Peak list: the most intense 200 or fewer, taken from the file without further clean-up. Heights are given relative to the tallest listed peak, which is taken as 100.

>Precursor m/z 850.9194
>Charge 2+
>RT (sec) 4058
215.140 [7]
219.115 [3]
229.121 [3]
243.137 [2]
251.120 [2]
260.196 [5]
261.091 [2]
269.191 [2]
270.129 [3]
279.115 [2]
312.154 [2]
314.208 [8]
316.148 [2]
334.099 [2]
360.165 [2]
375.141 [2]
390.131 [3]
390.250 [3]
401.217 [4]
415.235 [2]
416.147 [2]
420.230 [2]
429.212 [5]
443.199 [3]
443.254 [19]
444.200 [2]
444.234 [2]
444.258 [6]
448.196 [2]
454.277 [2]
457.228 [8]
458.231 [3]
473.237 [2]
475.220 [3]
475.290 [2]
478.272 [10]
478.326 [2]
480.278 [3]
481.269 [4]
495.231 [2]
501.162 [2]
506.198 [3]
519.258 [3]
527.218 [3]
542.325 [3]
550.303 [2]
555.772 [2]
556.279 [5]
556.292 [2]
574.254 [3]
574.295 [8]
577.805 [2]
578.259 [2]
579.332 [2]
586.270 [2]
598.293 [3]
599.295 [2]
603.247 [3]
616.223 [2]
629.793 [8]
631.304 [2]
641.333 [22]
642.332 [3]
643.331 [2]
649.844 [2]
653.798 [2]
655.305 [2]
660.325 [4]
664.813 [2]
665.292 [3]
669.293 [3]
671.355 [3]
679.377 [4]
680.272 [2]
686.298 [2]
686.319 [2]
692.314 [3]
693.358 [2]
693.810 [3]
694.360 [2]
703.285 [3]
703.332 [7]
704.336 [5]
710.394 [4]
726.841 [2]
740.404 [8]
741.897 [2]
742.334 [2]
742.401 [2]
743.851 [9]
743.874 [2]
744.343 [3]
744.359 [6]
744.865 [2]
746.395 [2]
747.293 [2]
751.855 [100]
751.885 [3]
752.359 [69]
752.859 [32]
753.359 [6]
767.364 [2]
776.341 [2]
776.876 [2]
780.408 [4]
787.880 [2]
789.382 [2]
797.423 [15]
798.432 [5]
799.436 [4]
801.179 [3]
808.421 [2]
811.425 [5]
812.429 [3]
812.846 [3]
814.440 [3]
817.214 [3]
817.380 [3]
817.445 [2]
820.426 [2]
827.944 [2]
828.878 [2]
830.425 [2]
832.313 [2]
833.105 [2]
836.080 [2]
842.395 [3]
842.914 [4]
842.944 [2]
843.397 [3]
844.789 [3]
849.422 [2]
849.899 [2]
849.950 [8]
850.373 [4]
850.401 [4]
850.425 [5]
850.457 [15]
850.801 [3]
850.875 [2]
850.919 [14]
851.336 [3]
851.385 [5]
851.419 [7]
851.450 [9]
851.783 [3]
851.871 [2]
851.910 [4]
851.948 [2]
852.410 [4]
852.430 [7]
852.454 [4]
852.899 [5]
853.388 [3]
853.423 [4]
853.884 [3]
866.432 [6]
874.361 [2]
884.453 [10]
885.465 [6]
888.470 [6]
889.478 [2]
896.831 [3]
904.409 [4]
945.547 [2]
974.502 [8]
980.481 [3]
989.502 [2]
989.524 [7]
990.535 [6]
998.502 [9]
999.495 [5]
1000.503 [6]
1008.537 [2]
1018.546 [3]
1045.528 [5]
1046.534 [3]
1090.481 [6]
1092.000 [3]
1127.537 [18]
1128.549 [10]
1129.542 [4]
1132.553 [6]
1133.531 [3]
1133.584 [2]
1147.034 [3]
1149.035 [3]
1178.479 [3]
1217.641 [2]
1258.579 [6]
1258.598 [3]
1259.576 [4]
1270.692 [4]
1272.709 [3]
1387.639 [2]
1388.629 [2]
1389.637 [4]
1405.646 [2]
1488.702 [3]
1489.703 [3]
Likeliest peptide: unknown

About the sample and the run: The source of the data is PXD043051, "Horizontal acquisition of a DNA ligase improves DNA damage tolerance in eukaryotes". The biological source of the sample is Adineta vaga. Recorded for this sample: material: whole animal soluble protein extract. Proteolysis was carried out with trypsin. Note that the instrument was timsTOF Pro.